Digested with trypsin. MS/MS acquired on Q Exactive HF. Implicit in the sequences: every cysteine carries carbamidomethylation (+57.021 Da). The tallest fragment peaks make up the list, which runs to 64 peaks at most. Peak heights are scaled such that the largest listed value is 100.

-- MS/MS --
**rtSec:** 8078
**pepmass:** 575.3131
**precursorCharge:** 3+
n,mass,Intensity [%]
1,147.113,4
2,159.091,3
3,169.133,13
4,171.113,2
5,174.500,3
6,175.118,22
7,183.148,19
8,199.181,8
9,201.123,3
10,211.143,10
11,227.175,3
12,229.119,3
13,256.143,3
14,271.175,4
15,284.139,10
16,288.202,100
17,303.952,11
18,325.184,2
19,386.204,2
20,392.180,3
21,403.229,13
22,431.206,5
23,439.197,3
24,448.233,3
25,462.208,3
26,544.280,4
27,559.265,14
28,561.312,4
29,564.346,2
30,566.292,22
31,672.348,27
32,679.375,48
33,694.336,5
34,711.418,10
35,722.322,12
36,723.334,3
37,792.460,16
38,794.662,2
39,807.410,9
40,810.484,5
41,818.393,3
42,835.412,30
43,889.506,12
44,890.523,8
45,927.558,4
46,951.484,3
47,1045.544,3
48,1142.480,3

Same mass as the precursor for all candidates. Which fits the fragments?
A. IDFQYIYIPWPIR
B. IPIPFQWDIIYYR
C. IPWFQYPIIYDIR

Candidate C: IPWFQYPIIYDIR. Matching the b and y ions to the spectrum gives 3 for A, 2 for B and 11 for C.

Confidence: 99%
Peak assignments:
159.09	W immonium
175.12	y1
183.15	a2
199.18	internal II-CO
201.12	internal DI-CO
211.14	b2
227.18	internal II
229.12	internal DI
256.14	internal PW-CO
271.18	y2-NH3
284.14	internal PW
288.20	y2
386.20	y3-NH3
392.18	internal IYD
403.23	y3
431.21	internal PWF
439.20	internal FQY
462.21	internal WFQ
559.27	internal PWFQ
566.29	y4
672.35	b5
679.38	y5
792.46	y6
835.41	b6
889.51	y7
1045.54	b8